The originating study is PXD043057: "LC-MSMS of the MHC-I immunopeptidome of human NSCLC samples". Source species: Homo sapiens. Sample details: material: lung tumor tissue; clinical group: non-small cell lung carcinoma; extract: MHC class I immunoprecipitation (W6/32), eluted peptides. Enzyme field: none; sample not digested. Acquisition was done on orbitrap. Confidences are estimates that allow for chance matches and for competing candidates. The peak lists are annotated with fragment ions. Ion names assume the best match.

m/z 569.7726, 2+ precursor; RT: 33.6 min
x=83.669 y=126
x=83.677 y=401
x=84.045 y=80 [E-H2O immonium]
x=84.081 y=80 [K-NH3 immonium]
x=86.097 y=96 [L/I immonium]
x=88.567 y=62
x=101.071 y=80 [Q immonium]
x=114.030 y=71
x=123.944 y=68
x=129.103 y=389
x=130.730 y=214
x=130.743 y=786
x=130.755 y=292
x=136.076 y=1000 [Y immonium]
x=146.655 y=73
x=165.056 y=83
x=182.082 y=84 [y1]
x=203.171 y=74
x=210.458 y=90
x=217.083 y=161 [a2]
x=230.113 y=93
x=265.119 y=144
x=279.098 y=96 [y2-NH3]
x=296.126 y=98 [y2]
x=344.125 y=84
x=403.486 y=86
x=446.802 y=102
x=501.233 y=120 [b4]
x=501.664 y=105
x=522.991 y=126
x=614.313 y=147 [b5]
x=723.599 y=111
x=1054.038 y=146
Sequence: DEKQITQNY [99%]
Mods: none | Explained intensity: 35% | Cleavages seen: 4 of 8 | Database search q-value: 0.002 | Protein match: Cell surface glycoprotein CD200 receptor 1 (CD200R1, Q8TD46) | Protein's organism: Homo sapiens | Precursor neutral mass: 1137.531 Da